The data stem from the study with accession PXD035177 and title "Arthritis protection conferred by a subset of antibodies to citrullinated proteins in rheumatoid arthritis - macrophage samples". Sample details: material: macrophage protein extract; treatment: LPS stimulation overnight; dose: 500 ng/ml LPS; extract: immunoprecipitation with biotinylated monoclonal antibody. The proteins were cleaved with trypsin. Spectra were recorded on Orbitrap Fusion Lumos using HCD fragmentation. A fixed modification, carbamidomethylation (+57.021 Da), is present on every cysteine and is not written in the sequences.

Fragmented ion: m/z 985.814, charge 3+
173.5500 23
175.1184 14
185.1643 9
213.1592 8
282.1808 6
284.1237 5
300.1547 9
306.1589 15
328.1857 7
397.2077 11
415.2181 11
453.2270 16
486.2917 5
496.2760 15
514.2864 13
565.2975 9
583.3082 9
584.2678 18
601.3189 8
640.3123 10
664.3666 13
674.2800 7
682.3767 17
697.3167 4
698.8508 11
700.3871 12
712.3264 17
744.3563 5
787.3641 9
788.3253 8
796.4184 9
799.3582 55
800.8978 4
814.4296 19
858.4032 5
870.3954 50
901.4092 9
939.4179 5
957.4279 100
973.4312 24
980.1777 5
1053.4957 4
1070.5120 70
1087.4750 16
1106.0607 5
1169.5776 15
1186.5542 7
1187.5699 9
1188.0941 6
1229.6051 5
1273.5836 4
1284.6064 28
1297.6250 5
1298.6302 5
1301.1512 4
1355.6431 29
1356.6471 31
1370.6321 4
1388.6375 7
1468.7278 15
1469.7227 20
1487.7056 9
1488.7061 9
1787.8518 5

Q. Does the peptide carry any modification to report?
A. No reportable modification.

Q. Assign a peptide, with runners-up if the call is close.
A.
1. LVDSVSVNPSETCVIADVLSASQMFMR (confidence 99%)

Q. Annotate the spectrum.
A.
- y1+, 175.1184
- a2+, 185.1643
- b2+, 213.1592
- y4-NH3++, 284.1237
- internal IAD, 300.1547
- y2+, 306.1589
- b3+, 328.1857
- b4-H2O+, 397.2077
- b4+, 415.2181
- y3+, 453.2270
- a5+, 486.2917
- b5-H2O+, 496.2760
- b5+, 514.2864
- b6-H2O+, 583.3082
- y4+, 584.2678
- b6+, 601.3189
- internal PSETCV, 674.2800
- b7-H2O+, 682.3767
- b7+, 700.3871
- y5+, 712.3264
- b8-H2O+, 796.4184
- y6+, 799.3582
- b8+, 814.4296
- y7+, 870.3954
- y8-H2O+, 939.4179
- y8+, 957.4279
- y9+, 1070.5120
- y10+, 1169.5776
- y11+, 1284.6064
- y12+, 1355.6431
- y12+ isotope, 1356.6471
- b13-H2O+, 1370.6321
- b13+, 1388.6375
- y13+, 1468.7278
- y13+ isotope, 1469.7227
- b14+, 1487.7056
- b14+ isotope, 1488.7061

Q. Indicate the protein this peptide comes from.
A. E3 ubiquitin-protein ligase RNF213 (Rnf213, E9Q555), residues 2562 to 2588.

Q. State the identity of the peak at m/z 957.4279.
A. For m/z 957.4279, the assignment is y8+: the last 8 residues (SASQMFMR), charge 1+.

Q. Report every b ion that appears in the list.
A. b2, b3, b4, b5, b6, b7, b8, b13 and b14.